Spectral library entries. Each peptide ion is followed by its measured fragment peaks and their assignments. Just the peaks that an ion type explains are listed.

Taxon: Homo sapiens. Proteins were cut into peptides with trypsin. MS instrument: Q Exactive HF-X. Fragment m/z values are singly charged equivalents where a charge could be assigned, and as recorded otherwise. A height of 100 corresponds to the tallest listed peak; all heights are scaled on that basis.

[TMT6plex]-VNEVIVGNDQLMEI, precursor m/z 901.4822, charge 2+
m=101.071 h=6 "imm Q"
m=102.055 h=4 "imm E"
m=104.053 h=8 "imm M"
m=157.097 h=5 "internal-VG"
m=172.072 h=6 "internal-GN"
m=230.078 h=4 "internal-ND"
m=230.170 h=37 "cleaved tag"
m=233.096 h=7 "internal-ME-CO"
m=243.134 h=16 "y2-H2O"
m=244.093 h=8 "internal-NE"
m=261.091 h=14 "internal-ME"
m=270.181 h=16 "internal-IVG"
m=287.099 h=11 "internal-GND"
m=301.244 h=7 "a1"
m=329.239 h=10 "b1"
m=386.167 h=12 "internal-VGND"
m=415.157 h=5 "internal-GNDQ"
m=544.331 h=4 "a3"
m=572.325 h=30 "b3"
m=643.399 h=7 "a4"
m=671.393 h=72 "b4"
m=756.482 h=4 "a5"
m=784.478 h=100 "b5"
m=883.546 h=45 "b6"
m=940.568 h=4 "b7"
m=1169.639 h=24 "b9"
m=1297.693 h=10 "b10"
Assignment confidence: 99%

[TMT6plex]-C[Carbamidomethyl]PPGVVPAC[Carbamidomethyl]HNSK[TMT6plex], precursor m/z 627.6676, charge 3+
m=110.071 h=63 "imm H"
m=133.043 h=17 "imm C(cam)"
m=141.102 h=8 "internal-PA-CO"
m=169.097 h=14 "internal-PA"
m=230.170 h=100 "cleaved tag"
m=252.109 h=8 "internal-HN"
m=254.150 h=8 "internal-PGV"
m=298.097 h=11 "internal-C[Carbamidomethyl]H"
m=329.127 h=18 "internal-PAC[Carbamidomethyl]"
m=351.204 h=25 "internal-PPGV"
m=362.206 h=23 "a1"
m=376.275 h=59 "y1"
m=390.200 h=69 "b1"
m=450.271 h=22 "internal-PPGVV"
m=463.308 h=48 "y2"
m=487.253 h=6 "b2"
m=556.312 h=8 "a3"
m=560.323 h=10 "y3-NH3"
m=577.351 h=69 "y3"
m=584.307 h=7 "b3"
m=641.328 h=67 "b4"
m=697.382 h=7 "y4-NH3"
m=712.402 h=34 "a5"
m=714.409 h=54 "y4"
m=740.396 h=89 "b5"
m=811.469 h=6 "a6"
m=839.465 h=43 "b6"
m=857.413 h=8 "y5-NH3"
m=874.440 h=26 "y5"
m=945.477 h=17 "y6"
m=1025.507 h=9 "y7-NH3"
m=1042.530 h=72 "y7"
m=1141.596 h=8 "y8"
m=1491.793 h=8 "y12"
Assignment confidence: 99%

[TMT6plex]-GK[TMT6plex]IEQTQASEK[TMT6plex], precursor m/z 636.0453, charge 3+
m=101.071 h=6 "imm Q"
m=230.170 h=100 "cleaved tag"
m=376.276 h=53 "y1"
m=443.792 h=23 "b4++"
m=505.318 h=14 "y2"
m=592.351 h=48 "y3"
m=616.455 h=10 "a2"
m=644.448 h=13 "b2"
m=663.388 h=45 "y4"
m=729.539 h=27 "a3"
m=757.532 h=10 "b3"
m=791.446 h=18 "y5"
m=858.581 h=16 "a4"
m=886.574 h=11 "b4"
m=892.495 h=24 "y6"
m=1014.633 h=69 "b5"
m=1020.549 h=13 "y7"
m=1087.686 h=23 "a6"
m=1115.684 h=32 "b6"
m=1149.593 h=6 "y8"
m=1215.743 h=42 "a7"
m=1243.741 h=73 "b7"
m=1314.776 h=34 "b8"
m=1383.796 h=9 "b9-H2O"
m=1401.807 h=10 "b9"
Assignment confidence: 99%